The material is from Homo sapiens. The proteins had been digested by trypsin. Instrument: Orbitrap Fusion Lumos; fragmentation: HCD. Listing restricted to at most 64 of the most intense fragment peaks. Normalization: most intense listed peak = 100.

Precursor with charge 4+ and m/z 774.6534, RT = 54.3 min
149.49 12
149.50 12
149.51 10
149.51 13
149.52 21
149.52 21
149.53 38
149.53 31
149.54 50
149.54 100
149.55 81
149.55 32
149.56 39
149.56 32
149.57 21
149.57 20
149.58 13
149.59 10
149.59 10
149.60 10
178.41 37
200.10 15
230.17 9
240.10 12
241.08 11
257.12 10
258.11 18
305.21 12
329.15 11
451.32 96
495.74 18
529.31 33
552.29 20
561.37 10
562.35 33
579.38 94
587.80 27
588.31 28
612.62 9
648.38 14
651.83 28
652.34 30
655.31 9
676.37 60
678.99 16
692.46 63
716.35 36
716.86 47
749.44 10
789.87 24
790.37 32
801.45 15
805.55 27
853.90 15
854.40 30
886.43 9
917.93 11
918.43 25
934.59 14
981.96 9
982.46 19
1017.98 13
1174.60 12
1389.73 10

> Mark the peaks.
mz,ion
451.32,y(1)
579.38,y(2)
692.46,y(3)
805.55,y(4)
934.59,y(5)
529.31,b(2)
676.37,b(3)
495.74,b(6) 2+
552.29,b(7) 2+
1174.60,b(8)
587.80,b(8) 2+
651.83,b(9) 2+
716.35,b(10) 2+
789.87,b(11) 2+
853.90,b(12) 2+
917.93,b(13) 2+
981.96,b(14) 2+
561.37,y(2)-H2O
562.35,y(2)-NH3
648.38,a(3)
329.15,AQE internal
305.21,intact tag
588.31,b(8) 2+ iso1
652.34,b(9) 2+ iso1
716.86,b(10) 2+ iso1
790.37,b(11) 2+ iso1
854.40,b(12) 2+ iso1
982.46,b(14) 2+ iso1

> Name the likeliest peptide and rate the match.
[TMTpro]-SHFPGC[Carbamidomethyl]LAQEM[Oxidation]QQQAQELLQK[TMTpro] (very high)

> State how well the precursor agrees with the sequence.
Calc. m/z 774.6529, error +0.6 ppm.

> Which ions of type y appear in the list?
y1, y2, y3, y4 and y5.